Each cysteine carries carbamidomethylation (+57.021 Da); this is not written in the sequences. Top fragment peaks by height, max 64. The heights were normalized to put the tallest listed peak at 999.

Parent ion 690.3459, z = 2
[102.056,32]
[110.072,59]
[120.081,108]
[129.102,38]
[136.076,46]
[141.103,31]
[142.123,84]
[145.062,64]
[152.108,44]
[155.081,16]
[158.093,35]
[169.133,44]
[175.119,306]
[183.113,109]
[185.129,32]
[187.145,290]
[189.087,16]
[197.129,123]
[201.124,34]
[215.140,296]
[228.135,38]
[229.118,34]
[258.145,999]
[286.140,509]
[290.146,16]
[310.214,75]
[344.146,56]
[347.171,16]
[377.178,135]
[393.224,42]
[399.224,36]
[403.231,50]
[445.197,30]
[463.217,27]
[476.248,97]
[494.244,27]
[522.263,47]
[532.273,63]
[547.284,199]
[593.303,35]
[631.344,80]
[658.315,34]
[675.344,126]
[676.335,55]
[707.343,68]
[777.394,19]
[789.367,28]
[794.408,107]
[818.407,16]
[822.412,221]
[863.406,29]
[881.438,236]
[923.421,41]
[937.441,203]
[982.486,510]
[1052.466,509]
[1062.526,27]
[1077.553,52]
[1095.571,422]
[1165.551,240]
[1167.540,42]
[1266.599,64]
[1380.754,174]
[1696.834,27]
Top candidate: LTIDDFQAVSDR
Estimated confidence: firm, 99%
PTMs: none | Chemical formula: C59H94N16O22 | Precursor error: +3.2 ppm | Matched intensity: 55% | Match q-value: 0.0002 | Observed mass: 1378.677 Da | Residues whose order the peaks leave open: none
Annotation: 175.119 = y1 | 290.146 = y2 | 377.178 = y3 | 476.248 = y4 | 547.284 = y5 | 675.344 = y6 | 822.412 = y7 | 937.441 = y8 | 1052.466 = y9 | 1165.551 = y10 | 1266.599 = y11 | 215.140 = b2 | 158.093 = y1-NH3 | 658.315 = y6-NH3 | 197.129 = b2-H2O | 310.214 = b3-H2O | 187.145 = a2 | 201.124 = internal ID-CO | 229.118 = internal ID | 258.145 = internal AVS | 344.146 = internal IDD | 347.171 = internal FQA | 445.197 = internal TIDD | 120.081 = imm(F)

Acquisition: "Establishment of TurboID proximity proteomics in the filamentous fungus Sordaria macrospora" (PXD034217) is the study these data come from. The sample material stems from Sordaria macrospora. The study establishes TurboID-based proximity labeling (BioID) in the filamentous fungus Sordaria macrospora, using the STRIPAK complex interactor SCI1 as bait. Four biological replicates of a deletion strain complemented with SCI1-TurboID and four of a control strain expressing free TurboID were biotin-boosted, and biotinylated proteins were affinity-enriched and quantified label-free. Recorded for this sample: material: mycelium; medium: Sordaria Westergaard's medium with 50 nM biotin and 40 mg/L arginine; time: 4 days growth; treatment: biotin boost 10 µM, 30 min; extract: biotin affinity purification (Strep-Tactin). Digestion enzyme: trypsin. These spectra were measured on Q Exactive HF. Where isotope peaks gave a fragment's charge, it was converted to its singly charged m/z.